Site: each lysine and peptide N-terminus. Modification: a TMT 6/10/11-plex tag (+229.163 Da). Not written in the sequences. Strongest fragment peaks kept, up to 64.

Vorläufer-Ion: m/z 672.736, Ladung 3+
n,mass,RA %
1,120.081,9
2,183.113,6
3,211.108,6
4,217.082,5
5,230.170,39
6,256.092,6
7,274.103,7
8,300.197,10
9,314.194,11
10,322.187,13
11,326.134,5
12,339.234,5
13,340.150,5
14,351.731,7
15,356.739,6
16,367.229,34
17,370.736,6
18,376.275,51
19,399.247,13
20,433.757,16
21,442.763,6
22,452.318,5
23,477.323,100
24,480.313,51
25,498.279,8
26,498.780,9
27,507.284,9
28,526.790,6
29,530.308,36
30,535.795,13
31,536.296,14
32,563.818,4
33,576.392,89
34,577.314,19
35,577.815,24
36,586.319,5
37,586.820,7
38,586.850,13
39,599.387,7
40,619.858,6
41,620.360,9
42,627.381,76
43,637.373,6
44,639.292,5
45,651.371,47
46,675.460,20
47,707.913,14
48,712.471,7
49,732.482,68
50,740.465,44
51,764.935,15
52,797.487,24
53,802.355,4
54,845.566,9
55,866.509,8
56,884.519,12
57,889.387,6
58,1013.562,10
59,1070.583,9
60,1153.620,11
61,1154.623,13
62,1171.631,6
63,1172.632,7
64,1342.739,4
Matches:
1. HLFIGSEGTLGVVTK | 0.99
PTMs: only the fixed ones; Cleavages seen: 14 of 14; Observed mass: 2015.186 Da; Order not fixed by the main ion series: none
Ions assigned: 376.28 [y1]; 477.32 [y2]; 576.39 [y3]; 675.46 [y4]; 732.48 [y5]; 845.57 [y6]; 367.23 [b1]; 480.31 [b2]; 627.38 [b3]; 314.19 [b3^2+]; 740.47 [b4]; 370.74 [b4^2+]; 797.49 [b5]; 399.25 [b5^2+]; 884.52 [b6]; 442.76 [b6^2+]; 1013.56 [b7]; 507.28 [b7^2+]; 1070.58 [b8]; 535.80 [b8^2+]; 1171.63 [b9]; 586.32 [b9^2+]; 866.51 [b6-H2O]; 433.76 [b6-H2O^2+]; 498.28 [b7-H2O^2+]; 526.79 [b8-H2O^2+]; 1153.62 [b9-H2O]; 577.31 [b9-H2O^2+]; 339.23 [a1]; 452.32 [a2]; 599.39 [a3]; 712.47 [a4]; 217.08 [int(SE)]; 256.09 [int(GSE-H2O)]; 274.10 [int(GSE)]; 120.08 [F immonium]; 230.17 [cleaved tag]; 498.78 [b7-H2O^2+ iso1]; 536.30 [b8^2+ iso1]; 577.82 [b9-H2O^2+ iso1]; 586.82 [b9^2+ iso1]; 1154.62 [b9-H2O iso1]; 1172.63 [b9 iso1]

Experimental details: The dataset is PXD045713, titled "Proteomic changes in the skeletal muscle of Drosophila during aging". Organism: Drosophila melanogaster. Sample conditions: run type: fraction series; strain: w1118; material: thorax (skeletal muscle), male; mixed conditions: age 1 week and 8 weeks; fraction: 8. Digested with trypsin. Mass spectrometer: Orbitrap Fusion. Fragmentation method: HCD.